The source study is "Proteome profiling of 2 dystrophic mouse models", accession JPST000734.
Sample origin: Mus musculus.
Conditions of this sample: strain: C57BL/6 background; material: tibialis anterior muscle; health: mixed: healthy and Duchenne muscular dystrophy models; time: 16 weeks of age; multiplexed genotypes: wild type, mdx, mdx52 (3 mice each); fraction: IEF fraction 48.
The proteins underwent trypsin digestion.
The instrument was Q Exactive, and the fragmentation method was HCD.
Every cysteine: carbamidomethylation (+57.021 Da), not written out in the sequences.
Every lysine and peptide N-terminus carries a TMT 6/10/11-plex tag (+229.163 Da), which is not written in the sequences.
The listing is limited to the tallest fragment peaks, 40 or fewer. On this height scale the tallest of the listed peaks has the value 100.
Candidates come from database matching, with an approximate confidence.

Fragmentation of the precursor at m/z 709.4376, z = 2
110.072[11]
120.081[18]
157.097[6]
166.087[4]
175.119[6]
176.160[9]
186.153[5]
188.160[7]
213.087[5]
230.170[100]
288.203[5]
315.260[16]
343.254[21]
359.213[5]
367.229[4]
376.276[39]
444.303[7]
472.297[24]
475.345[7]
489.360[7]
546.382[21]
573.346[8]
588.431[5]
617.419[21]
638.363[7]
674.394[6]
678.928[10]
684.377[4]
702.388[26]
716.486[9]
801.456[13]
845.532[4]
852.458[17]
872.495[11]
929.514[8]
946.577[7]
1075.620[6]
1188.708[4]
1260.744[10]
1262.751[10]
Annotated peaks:
y_1+ +K	376.276
y_2+ +L	489.360
y_3+ +G	546.382
y_4+ +A	617.419
y_5+ +V	716.486
y_6+ +E	845.532
y_7+ +T	946.577
y_8+ +E	1075.620
b_1+ +I	343.254
b_2+ +E	472.297
b_3+ +T	573.346
b_4+ +E	702.388
b_5+ +V	801.456
b_6+ +A	872.495
b_7+ +G	929.514
b_4-H2O+	684.377
a_1+	315.260
a_2+	444.303
a_4+	674.394
tag ion	230.170
Peptide: IETEVAGLK [0.99]
Mods: only the fixed ones
Formula: C58[13C]8H114N12[15N]2O19
Calculated mass: 1416.8594 Da
Mass error: +0.9 ppm
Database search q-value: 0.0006
From protein: Mitochondrial calcium uniporter regulator 1 (Mcur1, Q9CXD6)
Taxon: Mus musculus
Precursor neutral mass: 1416.861 Da
Stretches of unproven order: none